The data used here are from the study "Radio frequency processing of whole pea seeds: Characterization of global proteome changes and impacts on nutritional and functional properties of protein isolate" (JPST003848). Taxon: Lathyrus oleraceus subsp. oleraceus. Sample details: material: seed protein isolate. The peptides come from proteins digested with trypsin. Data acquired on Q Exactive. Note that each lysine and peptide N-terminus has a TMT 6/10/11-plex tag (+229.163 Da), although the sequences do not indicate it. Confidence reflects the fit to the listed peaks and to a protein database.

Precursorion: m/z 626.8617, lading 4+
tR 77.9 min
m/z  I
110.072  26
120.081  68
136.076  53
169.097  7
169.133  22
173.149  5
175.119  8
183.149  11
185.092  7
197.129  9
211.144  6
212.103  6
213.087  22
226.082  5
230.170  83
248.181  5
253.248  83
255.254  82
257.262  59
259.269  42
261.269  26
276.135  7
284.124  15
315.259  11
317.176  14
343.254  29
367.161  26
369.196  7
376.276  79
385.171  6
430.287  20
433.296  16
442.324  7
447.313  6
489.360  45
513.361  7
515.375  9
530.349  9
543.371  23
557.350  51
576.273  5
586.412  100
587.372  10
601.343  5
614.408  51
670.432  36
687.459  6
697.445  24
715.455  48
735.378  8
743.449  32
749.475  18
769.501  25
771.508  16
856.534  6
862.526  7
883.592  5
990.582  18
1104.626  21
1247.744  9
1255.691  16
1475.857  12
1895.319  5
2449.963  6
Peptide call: LSIATFQNPAPDATVYPLK
Match confidence: near certain, 99%
Modified residues: only the fixed ones; Theoretical neutral mass: 2503.4092 Da; Matched intensity: 54%; Backbone bonds with an ion: 12 of 18; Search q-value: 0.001; Measured neutral mass: 2503.418 Da; Residues whose order the peaks leave open: P9-V15
Matched peaks:
586.412,y3
230.170,intact tag
376.276,y1
120.081,imm. F
136.076,imm. Y
614.408,b4
715.455,b5
489.360,y2
343.254,b1
697.445,b5-H2O
543.371,b3
213.087,internal PD
1104.626,b8
430.287,b2
749.475,y4
990.582,b7
1255.691,b10-NH3
284.124,internal APD
183.149,internal PL-CO
315.259,a1
515.375,a3
276.135,internal FQ
185.092,internal PD-CO
169.097,internal PA
862.526,b6
385.171,internal PDAT
212.103,internal NP
687.459,a5
211.144,internal PL